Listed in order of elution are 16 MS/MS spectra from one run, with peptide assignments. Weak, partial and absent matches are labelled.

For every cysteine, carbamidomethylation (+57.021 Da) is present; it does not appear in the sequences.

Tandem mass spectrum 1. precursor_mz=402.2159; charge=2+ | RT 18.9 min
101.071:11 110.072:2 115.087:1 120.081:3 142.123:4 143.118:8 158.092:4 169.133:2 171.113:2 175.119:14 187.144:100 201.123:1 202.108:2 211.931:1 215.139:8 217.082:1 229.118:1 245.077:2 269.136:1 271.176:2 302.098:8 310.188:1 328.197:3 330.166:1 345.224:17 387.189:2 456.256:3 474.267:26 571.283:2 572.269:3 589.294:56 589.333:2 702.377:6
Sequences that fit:
* LTDEGLR 0.85
* TLDEGLR 0.05
Cleavages seen: 4 of 6; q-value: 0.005; Precursor neutral mass: 802.417 Da
Fragment matches for the leading candidate: 187.144: a2, 589.294: y5, 474.267: y4, 345.224: y3, 175.119: y1, 143.118: internal GL-CO, 215.139: b2, 302.098: internal DEG, 158.092: y1-NH3, 328.197: y3-NH3, 456.256: y4-H2O, 572.269: y5-NH3, 245.077: internal DE, 571.283: y5-H2O, 171.113: internal GL, 271.176: y2-NH3, 330.166: b3, 217.082: internal TD

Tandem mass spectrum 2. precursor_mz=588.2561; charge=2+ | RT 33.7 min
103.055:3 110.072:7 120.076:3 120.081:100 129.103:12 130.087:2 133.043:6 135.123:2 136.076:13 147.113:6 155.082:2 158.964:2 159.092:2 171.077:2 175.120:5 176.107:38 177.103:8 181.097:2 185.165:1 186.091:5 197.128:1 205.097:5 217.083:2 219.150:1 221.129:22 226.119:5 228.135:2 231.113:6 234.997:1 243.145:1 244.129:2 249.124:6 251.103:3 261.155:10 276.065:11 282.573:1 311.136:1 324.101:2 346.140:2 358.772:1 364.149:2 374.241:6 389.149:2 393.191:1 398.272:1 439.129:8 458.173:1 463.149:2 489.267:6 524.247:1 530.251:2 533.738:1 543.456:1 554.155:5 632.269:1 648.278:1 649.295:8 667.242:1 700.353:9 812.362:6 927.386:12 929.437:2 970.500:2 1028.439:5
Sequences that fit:
* FTDYCDLNK 0.99
Cleavages seen: 8 of 8; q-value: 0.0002; Precursor neutral mass: 1174.498 Da
Fragment matches: 120.081: immonium F, 221.129: a2, 136.076: immonium Y, 129.103: y1-H2O, 927.386: y7, 276.065: internal CD, 261.155: y2, 439.129: internal DYC, 649.295: y5, 489.267: y4, 812.362: y6, 231.113: b2-H2O, 249.124: b2, 147.113: y1, 133.043: immonium C(cam), 374.241: y3, 1028.439: y8, 554.155: internal DYCD, 346.140: b3-H2O, 130.087: y1-NH3, 217.083: internal TD, 389.149: internal CDL, 364.149: b3, 244.129: y2-NH3, 324.101: internal YC, 228.135: internal LN, 632.269: y5-NH3, 243.145: y2-H2O

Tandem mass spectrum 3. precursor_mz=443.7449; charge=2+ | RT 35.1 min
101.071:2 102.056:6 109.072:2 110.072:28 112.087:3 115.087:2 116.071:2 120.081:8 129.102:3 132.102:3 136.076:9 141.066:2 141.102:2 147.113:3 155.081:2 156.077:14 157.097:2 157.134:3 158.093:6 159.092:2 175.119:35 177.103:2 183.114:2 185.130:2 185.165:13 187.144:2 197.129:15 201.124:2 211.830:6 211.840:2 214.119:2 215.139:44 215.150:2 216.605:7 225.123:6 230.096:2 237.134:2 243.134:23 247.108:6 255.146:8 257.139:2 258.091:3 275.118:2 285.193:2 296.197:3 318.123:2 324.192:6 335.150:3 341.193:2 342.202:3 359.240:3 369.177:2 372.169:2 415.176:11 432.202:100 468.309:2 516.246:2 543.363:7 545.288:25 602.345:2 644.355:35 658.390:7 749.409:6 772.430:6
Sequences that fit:
* ELVIPCR 0.99
Cleavages seen: 5 of 6; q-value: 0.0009; Precursor neutral mass: 885.475 Da
Fragment matches: 432.202: y3, 215.139: a2, 644.355: y5, 175.119: y1, 545.288: y4, 243.134: b2, 415.176: y3-NH3, 324.192: b3-H2O, 225.123: b2-H2O, 158.093: y1-NH3, 102.056: a1, 335.150: y2, 342.202: b3, 258.091: internal PC, 112.087: immonium R-NH3, 318.123: y2-NH3, 230.096: internal PC-CO

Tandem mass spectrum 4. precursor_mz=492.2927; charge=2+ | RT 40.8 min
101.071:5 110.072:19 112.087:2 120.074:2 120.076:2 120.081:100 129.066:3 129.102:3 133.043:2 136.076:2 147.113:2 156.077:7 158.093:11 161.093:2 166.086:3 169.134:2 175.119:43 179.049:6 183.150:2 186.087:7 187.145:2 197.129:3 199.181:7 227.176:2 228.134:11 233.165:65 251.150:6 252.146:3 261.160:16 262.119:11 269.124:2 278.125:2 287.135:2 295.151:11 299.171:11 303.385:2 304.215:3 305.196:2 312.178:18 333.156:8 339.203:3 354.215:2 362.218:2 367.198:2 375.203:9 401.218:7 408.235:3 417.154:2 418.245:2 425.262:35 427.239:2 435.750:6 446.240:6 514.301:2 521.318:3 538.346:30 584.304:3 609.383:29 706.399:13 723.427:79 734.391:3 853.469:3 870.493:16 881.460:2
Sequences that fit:
* LFNAIIHR 0.99
Cleavages seen: 7 of 7; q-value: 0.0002; Precursor neutral mass: 982.571 Da
Fragment matches: 120.081: immonium F, 723.427: y6, 233.165: a2, 175.119: y1, 425.262: y3, 538.346: y4, 609.383: y5, 110.072: immonium H, 312.178: y2, 261.160: b2, 870.493: y7, 706.399: y6-NH3, 158.093: y1-NH3, 299.171: internal NAI, 262.119: internal FN, 295.151: y2-NH3, 375.203: b3, 333.156: internal FNA, 199.181: internal II-CO, 186.087: internal NA, 251.150: internal IH, 435.750: y7^2, 446.240: b4, 408.235: y3-NH3, 853.469: y7-NH3, 521.318: y4-NH3, 418.245: a4, 227.176: internal II, 305.196: y5^2, 427.239: y7-NH3^2, 362.218: y6^2, 112.087: immonium R-NH3

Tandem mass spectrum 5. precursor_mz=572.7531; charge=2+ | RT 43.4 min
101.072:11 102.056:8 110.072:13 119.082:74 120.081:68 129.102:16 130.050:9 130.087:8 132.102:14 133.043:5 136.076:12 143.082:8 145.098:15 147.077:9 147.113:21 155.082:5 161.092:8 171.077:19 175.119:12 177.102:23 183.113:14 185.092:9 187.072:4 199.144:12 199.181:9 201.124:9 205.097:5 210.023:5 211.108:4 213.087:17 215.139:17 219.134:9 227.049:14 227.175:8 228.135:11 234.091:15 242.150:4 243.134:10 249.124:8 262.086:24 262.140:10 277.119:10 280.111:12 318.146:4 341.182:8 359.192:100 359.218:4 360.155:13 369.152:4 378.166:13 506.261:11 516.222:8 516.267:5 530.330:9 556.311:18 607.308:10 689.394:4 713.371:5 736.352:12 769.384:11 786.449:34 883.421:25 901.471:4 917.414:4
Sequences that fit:
* TCFETFPDK 0.99
Cleavages seen: 7 of 8; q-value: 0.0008; Precursor neutral mass: 1143.492 Da
Fragment matches: 359.192: y3, 120.081: immonium F, 883.421: y7, 262.086: b2, 147.113: y1, 129.102: y1-H2O, 234.091: a2, 360.155: internal FPD, 378.166: internal FET, 736.352: y6, 506.261: y4, 262.140: y2, 607.308: y5, 130.087: y1-NH3, 341.182: y3-H2O, 102.056: immonium E, 133.043: immonium C(cam)

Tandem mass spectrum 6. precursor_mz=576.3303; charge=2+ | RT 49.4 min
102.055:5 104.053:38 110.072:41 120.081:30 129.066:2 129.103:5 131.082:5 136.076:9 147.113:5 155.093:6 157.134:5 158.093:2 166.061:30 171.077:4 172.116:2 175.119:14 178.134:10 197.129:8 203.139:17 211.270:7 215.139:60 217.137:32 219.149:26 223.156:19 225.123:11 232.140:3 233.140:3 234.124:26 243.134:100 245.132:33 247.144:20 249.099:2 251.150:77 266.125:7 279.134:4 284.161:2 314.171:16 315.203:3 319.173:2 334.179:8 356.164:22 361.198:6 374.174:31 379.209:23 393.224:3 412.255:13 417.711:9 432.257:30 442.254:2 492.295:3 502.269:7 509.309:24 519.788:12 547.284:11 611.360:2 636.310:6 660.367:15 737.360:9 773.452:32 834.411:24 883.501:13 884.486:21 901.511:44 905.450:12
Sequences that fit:
* LHQLLDLSGR 0.99
Cleavages seen: 9 of 9; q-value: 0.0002; Precursor neutral mass: 1150.646 Da
Fragment matches: 251.150: b2, 901.511: y8, 110.072: immonium H, 773.452: y7, 432.257: y4, 379.209: b3, 884.486: y8-NH3, 223.156: a2, 660.367: y6, 175.119: y1, 883.501: y8-H2O, 519.788: y9^2, 547.284: y5, 361.198: b3-H2O, 492.295: b4, 232.140: y2, 233.140: b2-H2O, 319.173: y3, 442.254: y8-H2O^2, 158.093: y1-NH3
Probable second peptide in the scan: LEAIITPPPAK (2+), giving 147.113: y1, 243.134: b2, 314.171: b3, 315.203: y3, 412.255: y4, 509.309: y5

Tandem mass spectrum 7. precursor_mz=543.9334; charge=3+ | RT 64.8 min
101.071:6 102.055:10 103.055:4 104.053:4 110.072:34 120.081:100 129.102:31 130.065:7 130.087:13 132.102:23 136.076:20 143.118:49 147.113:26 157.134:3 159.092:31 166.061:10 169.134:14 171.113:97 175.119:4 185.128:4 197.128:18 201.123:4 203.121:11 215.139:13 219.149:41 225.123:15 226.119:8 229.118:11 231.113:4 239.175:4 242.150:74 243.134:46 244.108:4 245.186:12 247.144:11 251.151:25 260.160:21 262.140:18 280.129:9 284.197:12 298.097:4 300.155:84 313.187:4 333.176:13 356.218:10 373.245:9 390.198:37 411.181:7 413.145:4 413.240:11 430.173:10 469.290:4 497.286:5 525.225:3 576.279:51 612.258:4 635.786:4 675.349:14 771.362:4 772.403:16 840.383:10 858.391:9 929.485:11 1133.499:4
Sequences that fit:
* FVIHCNSPVWGADK 0.99
Cleavages seen: 11 of 13; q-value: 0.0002; Precursor neutral mass: 1628.778 Da
Fragment matches: 120.081: immonium F, 576.279: y5, 219.149: a2, 390.198: y4, 110.072: immonium H, 129.102: y1-H2O, 159.092: immonium W, 147.113: y1, 262.140: y2, 772.403: y7, 675.349: y6, 130.087: y1-NH3, 333.176: y3, 247.144: b2, 840.383: b7-H2O, 430.173: internal WGAD, 858.391: b7, 280.129: y5-NH3^2, 411.181: internal IHC, 497.286: b4, 1133.499: y10, 771.362: b6, 635.786: y11^2, 469.290: a4, 525.225: internal IHCN

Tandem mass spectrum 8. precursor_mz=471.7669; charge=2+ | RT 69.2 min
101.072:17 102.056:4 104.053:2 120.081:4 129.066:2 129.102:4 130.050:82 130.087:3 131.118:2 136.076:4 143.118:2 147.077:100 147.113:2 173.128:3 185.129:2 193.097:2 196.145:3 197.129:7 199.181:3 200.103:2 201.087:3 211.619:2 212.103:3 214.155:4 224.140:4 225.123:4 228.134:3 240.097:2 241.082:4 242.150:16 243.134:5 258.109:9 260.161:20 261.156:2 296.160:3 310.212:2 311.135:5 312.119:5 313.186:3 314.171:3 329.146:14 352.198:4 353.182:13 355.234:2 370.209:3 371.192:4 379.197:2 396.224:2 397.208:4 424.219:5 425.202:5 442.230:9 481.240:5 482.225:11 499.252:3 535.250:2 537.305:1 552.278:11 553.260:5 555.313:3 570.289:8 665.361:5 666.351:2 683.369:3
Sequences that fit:
* IEQIAQQL 0.90
Cleavages seen: 4 of 7; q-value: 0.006; Precursor neutral mass: 941.519 Da
Fragment matches: 260.161: y2, 101.072: immonium Q, 242.150: y2-H2O, 353.182: b3-H2O, 442.230: y4-NH3, 665.361: b6-H2O, 243.134: b2, 102.056: immonium E, 225.123: b2-H2O, 371.192: b3, 370.209: y3-H2O, 555.313: b5, 683.369: b6, 666.351: b6-NH3, 537.305: b5-H2O

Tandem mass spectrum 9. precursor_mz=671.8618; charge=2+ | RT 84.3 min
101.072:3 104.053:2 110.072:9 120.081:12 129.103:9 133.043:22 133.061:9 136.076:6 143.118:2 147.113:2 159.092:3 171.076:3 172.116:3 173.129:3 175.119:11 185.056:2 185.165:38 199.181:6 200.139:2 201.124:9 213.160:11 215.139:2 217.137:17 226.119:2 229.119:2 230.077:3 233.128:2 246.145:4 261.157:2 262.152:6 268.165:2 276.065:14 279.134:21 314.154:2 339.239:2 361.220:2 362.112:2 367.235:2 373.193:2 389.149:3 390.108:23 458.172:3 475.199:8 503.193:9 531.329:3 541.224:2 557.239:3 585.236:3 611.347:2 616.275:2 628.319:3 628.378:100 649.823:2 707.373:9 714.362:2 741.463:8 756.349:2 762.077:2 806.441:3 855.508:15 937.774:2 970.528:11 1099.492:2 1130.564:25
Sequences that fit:
* VICDNIPGLVSR 0.99
Cleavages seen: 9 of 11; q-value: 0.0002; Precursor neutral mass: 1341.709 Da
Fragment matches: 628.378: y6, 185.165: a2, 1130.564: y10, 390.108: internal CDN, 133.043: immonium C(cam), 855.508: y8, 276.065: internal CD, 213.160: b2, 970.528: y9, 175.119: y1, 503.193: internal ICDN, 741.463: y7, 262.152: y2, 531.329: y5, 585.236: b5-NH3, 389.149: internal ICD, 230.077: internal DN, 373.193: b3, 367.235: internal PGLV, 361.220: y3, 611.347: y6-NH3, 268.165: internal IPG

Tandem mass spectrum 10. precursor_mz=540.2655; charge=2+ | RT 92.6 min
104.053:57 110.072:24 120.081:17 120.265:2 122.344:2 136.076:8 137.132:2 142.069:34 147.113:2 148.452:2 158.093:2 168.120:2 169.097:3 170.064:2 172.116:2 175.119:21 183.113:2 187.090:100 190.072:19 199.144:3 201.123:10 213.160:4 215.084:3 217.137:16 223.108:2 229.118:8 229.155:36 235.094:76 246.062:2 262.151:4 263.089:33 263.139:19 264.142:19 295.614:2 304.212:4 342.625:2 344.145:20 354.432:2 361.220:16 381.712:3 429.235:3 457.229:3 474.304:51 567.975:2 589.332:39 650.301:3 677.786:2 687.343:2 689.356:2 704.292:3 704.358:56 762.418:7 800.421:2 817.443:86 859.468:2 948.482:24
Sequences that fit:
* MMLDDIVSR 0.99
Cleavages seen: 8 of 8; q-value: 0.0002; Precursor neutral mass: 1078.516 Da
Fragment matches: 817.443: y7, 235.094: a2, 104.053: immonium M, 704.358: y6, 474.304: y4, 589.332: y5, 263.089: b2, 948.482: y8, 175.119: y1, 344.145: internal LDD, 361.220: y3, 201.123: internal LD-CO, 229.118: internal LD, 262.151: y2, 213.160: internal IV, 457.229: internal LDDI, 800.421: y7-NH3, 158.093: y1-NH3

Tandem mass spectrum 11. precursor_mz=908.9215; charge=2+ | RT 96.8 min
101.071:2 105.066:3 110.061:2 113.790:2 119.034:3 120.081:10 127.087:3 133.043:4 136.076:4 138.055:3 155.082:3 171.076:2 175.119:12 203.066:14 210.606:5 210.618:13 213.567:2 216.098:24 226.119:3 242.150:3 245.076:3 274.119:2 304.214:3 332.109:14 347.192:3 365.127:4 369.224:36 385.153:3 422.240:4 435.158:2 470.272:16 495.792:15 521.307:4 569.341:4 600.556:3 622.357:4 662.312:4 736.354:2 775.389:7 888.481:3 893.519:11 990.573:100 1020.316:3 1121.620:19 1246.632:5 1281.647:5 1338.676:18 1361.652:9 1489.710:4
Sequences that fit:
* SDEFGCMPPQVVTPPR 0.99
Cleavages seen: 11 of 15; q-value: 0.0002; Precursor neutral mass: 1815.828 Da
Fragment matches: 990.573: y9, 369.224: y3, 1121.620: y10, 1338.676: y12, 470.272: y4, 495.792: y9^2, 203.066: b2, 332.109: b3, 175.119: y1, 893.519: y8, 120.081: immonium F, 1281.647: y11, 521.307: internal PPQVV, 365.127: internal FGC, 569.341: y5, 133.043: immonium C(cam), 422.240: internal PPQV, 622.357: internal PPQVVT, 245.076: internal DE, 226.119: internal PQ, 101.071: immonium Q

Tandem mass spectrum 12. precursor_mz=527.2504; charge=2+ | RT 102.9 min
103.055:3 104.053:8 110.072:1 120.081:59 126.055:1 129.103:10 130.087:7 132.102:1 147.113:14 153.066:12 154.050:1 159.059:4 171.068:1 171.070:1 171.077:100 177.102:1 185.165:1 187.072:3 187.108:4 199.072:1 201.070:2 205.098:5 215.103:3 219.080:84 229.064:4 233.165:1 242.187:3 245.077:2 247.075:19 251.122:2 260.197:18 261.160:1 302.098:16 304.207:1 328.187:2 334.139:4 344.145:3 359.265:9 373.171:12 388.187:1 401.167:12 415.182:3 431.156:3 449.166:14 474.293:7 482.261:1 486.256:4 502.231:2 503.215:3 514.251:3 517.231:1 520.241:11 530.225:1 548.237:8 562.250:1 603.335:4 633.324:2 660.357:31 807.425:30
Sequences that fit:
* DMFGEDVLK 0.99
Cleavages seen: 7 of 8; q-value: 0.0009; Precursor neutral mass: 1052.486 Da
Fragment matches: 219.080: a2, 120.081: immonium F, 660.357: y6, 807.425: y7, 247.075: b2, 260.197: y2, 302.098: internal GED, 449.166: internal FGED, 147.113: y1, 401.167: internal GEDV, 129.103: y1-H2O, 359.265: y3, 104.053: immonium M, 474.293: y4, 130.087: y1-NH3, 205.098: internal FG, 187.108: internal DV-CO, 334.139: internal FGE, 229.064: b2-H2O, 603.335: y5, 242.187: y2-H2O, 215.103: internal DV, 187.072: internal GE, 344.145: internal EDV, 245.077: internal ED, 328.187: internal DVL, 177.102: internal FG-CO

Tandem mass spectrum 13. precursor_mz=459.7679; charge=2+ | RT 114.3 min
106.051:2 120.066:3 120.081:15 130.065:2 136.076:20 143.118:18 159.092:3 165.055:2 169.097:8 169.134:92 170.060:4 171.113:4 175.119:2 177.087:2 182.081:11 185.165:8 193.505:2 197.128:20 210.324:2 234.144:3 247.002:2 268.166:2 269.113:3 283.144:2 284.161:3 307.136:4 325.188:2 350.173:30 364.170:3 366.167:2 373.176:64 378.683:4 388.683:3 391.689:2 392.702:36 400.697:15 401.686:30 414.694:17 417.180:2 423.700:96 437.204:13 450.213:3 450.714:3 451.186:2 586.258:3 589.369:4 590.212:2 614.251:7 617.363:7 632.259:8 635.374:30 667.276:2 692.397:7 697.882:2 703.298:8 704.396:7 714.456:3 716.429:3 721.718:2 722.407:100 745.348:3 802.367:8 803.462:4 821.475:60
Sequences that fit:
* PVSFEVIK 0.70
* something unlisted 0.30
Precursor neutral mass: 917.521 Da
Fragment matches: 722.407: y6, 169.134: a2, 821.475: y7, 635.374: y5, 197.128: b2, 120.081: immonium F, 617.363: y5-H2O, 704.396: y6-H2O, 803.462: y7-H2O, 284.161: b3

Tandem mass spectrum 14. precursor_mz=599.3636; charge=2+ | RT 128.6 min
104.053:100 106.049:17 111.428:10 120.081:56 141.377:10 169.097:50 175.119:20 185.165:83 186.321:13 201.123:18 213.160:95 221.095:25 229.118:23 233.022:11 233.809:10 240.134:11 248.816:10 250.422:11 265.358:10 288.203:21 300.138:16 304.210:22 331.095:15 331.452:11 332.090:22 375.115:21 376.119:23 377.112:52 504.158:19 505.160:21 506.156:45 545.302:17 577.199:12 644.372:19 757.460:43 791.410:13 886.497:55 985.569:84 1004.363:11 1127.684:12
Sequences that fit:
* LVVELVQELR 0.99
Cleavages seen: 7 of 9; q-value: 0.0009; Precursor neutral mass: 1196.713 Da
Fragment matches: 213.160: b2, 985.569: y8, 185.165: a2, 886.497: y7, 757.460: y6, 288.203: y2, 175.119: y1, 644.372: y5, 545.302: y4

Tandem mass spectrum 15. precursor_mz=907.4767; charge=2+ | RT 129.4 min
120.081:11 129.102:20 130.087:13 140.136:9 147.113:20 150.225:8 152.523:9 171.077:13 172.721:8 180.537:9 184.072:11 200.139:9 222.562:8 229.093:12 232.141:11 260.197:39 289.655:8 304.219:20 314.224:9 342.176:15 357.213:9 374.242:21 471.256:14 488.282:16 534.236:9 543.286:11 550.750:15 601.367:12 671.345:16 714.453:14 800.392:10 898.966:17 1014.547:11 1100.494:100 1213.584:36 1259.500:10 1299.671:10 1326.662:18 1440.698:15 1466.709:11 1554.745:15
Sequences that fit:
* GRDTLQEANDILNNLK 0.99
Cleavages seen: 9 of 15; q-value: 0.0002; Precursor neutral mass: 1812.939 Da
Fragment matches: 1100.494: b10, 260.197: y2, 1213.584: b11, 374.242: y3, 129.102: y1-H2O, 147.113: y1, 1326.662: b12, 898.966: p-NH3^2, 671.345: b6, 488.282: y4, 1554.745: b14, 1440.698: b13, 342.176: internal LNN, 550.750: b10^2, 471.256: y4-NH3, 714.453: y6, 130.087: y1-NH3, 601.367: y5, 229.093: internal NN, 543.286: b5, 1014.547: y9, 800.392: b7, 357.213: y3-NH3

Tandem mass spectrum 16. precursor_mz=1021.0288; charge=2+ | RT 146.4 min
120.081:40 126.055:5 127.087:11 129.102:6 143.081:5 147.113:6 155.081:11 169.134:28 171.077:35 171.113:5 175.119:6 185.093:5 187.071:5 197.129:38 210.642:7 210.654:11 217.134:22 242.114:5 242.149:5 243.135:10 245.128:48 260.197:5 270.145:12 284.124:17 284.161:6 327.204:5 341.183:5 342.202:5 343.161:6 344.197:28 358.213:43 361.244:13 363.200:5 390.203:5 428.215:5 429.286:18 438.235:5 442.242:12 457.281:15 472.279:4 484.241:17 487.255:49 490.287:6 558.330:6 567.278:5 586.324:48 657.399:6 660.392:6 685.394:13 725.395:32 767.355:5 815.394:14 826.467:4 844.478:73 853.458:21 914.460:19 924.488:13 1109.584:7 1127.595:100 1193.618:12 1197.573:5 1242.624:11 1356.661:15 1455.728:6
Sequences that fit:
* VPFLEVNDPGEPSGLETLK 0.99
Cleavages seen: 13 of 18; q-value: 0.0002; Precursor neutral mass: 2040.043 Da
Fragment matches: 1127.595: y11, 844.478: y8, 487.255: internal PFLE, 245.128: internal PF, 586.324: b5, 358.213: internal PFL, 120.081: immonium F, 197.129: b2, 344.197: b3, 169.134: a2, 217.134: internal PF-CO, 914.460: b8, 429.286: a4, 284.124: internal PGE, 484.241: internal PSGLE, 1356.661: y13, 457.281: b4, 685.394: b6, 361.244: y3, 127.087: internal PG-CO, 155.081: internal PG, 1242.624: y12, 243.135: internal LE, 1109.584: y11-H2O, 147.113: y1, 129.102: y1-H2O, 490.287: y4, 1455.728: y14, 660.392: y6, 558.330: a5, 343.161: internal EVN, 657.399: a6, 242.114: internal PSG, 260.197: y2, 187.071: internal GE, 1197.573: b11, 390.203: internal FLE, 171.113: internal GL, 185.093: internal PS, 342.202: internal LEV, 472.279: y4-H2O, 826.467: y8-H2O

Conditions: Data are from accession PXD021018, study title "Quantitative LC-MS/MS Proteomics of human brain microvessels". The sample was obtained from Homo sapiens. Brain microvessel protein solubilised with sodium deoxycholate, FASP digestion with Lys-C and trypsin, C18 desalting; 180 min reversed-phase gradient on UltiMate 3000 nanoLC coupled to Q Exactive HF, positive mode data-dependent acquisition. Sample conditions: material: brain microvessels; extract: tryptic peptides (FASP). Proteins were cut into peptides with trypsin. The mass spectrometer used was Q Exactive HF, with HCD as the fragmentation method.